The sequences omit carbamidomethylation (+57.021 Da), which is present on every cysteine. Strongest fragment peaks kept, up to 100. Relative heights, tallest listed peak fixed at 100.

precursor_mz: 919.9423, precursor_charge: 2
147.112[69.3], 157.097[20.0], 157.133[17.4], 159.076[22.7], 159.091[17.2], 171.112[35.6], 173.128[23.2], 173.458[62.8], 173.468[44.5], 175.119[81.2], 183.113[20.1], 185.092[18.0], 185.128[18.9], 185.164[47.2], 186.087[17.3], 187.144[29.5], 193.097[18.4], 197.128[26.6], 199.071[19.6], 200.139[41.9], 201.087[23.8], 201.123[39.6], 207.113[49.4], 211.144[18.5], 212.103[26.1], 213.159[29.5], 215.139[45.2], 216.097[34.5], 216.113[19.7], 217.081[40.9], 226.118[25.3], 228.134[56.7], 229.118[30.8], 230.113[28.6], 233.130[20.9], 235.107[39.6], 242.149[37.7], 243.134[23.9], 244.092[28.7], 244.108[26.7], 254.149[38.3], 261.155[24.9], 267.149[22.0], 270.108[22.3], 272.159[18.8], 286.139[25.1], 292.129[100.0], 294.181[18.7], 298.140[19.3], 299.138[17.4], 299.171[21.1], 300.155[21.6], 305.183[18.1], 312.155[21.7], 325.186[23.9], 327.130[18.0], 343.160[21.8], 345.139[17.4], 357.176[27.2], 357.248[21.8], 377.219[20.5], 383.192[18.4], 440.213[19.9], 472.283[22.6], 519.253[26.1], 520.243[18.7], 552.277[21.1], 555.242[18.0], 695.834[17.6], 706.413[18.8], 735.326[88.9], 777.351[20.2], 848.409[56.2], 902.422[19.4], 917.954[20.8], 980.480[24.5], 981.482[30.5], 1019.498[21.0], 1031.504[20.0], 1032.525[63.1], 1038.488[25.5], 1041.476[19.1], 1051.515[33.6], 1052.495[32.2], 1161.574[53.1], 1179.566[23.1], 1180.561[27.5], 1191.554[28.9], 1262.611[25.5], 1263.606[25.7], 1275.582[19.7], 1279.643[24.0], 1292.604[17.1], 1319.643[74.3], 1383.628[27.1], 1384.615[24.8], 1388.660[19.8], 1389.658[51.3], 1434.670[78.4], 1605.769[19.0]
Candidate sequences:
1) YAGLDGTEIAISESQER 50%
2) YAGLDGTELAISESQER 50%
The sequence fits with Ile and with Leu.
Identified fragments, taking the likeliest candidate: 175.119 is y1, 207.113 is a2, 235.107 is b2, 242.149 is int AGL, 254.149 is int AIS-H2O, 272.159 is int AIS, 286.139 is int GLD, 292.129 is b3, 327.130 is int ESQ-H2O, 343.160 is int GLDG, 345.139 is int ESQ, 357.176 is int AGLD, 519.253 is y4, 520.243 is b5, 735.326 is y6, 848.409 is y7, 902.422 is b9-H2O, 1032.525 is y9, 1161.574 is y10, 1262.611 is y11, 1263.606 is y11 isotope, 1319.643 is y12, 1389.658 is b14-H2O, 1434.670 is y13

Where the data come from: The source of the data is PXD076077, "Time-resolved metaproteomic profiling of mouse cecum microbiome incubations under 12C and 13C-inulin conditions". Digestion: trypsin. Instrument = Orbitrap Fusion; fragmentation = HCD.